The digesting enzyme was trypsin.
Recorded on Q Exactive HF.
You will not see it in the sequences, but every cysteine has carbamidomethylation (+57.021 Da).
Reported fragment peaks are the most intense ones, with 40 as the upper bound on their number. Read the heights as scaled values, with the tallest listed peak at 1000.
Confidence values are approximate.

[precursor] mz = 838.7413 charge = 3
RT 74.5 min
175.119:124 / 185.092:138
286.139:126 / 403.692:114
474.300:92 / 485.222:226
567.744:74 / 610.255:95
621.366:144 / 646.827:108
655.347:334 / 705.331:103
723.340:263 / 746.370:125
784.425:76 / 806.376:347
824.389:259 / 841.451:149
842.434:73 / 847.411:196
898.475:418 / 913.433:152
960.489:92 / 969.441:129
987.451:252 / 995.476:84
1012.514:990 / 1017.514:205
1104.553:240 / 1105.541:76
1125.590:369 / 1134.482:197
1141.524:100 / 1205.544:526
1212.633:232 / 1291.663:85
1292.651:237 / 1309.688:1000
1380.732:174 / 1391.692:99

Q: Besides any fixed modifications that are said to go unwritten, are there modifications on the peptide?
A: Affirmative: oxidation on M9.

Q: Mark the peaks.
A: y12 = 1309.688; y9 = 1012.514; y8 = 898.475; y10 = 1125.590; b7-H2O = 806.376; y12^2 = 655.347; b6 = 723.340; b7 = 824.389; b8 = 987.451; y12-NH3 = 1292.651; y11 = 1212.633; b8-H2O^2 = 485.222; b9 = 1134.482; y13 = 1380.732; y7 = 841.451; y5 = 621.366; internal PS = 185.092; b8-H2O = 969.441; y1 = 175.119; b7-H2O^2 = 403.692; y12-NH3^2 = 646.827; b6-H2O = 705.331; b10-CH4SO = 1141.524; b5 = 610.255; y4 = 474.300; y12-H2O = 1291.663; y9-NH3 = 995.476; y6 = 784.425; b9^2 = 567.744

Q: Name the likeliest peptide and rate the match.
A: HQDQTLTYM[+15.9949]APSINGGYFSIVR, almost certain, 99%
Probable co-eluting peptide: ANNGKELDAVLWTSGLTNEENLK, charge 3, m/z 839.43; its peaks: y6 = 746.370; y7 = 847.411; b9 = 913.433; y9 = 1017.514; y10 = 1104.553